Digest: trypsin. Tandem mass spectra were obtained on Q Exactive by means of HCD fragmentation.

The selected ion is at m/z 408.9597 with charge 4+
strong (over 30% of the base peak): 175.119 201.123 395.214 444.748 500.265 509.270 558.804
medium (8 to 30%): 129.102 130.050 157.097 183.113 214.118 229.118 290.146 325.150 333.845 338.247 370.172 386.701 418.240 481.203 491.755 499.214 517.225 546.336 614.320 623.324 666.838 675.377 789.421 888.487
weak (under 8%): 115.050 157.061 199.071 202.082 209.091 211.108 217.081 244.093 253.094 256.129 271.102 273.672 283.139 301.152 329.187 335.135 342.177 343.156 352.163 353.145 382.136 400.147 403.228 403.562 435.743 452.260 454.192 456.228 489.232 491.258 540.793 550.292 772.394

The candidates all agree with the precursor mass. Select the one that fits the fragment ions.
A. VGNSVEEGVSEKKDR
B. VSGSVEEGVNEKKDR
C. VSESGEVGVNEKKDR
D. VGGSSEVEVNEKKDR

Candidate D, VGGSSEVEVNEKKDR. How many b and y ions match? 7 for A, 10 for B, 10 for C and 18 for D.

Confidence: very strong
Assignments: y8^2 (509.270), y8-H2O^2 (500.265), y7^2 (444.748), y9^2 (558.804), y1 (175.119), y6^2 (395.214), EV-CO internal (201.123), y6 (789.421), y4 (546.336), EV internal (229.118), y3 (418.240), a2 (129.102), b6-H2O (499.214), y6-NH3^2 (386.701), y5 (675.377), b6 (517.225), y10-H2O^2 (614.320), y10^2 (623.324), b2 (157.097), y2 (290.146), b3 (214.118), b5-H2O (370.172), y11^2 (666.838), y7 (888.487), SE-H2O internal (199.071), EV-H2O internal (211.108), b4-H2O (283.139), NE internal (244.093), GGS internal (202.082), y5-H2O^2 (329.187), SE internal (217.081), a6 (489.232), b4 (301.152), y6-NH3 (772.394), y7-H2O^2 (435.743), GG internal (115.050), y9-NH3^2 (550.292), y4^2 (273.672)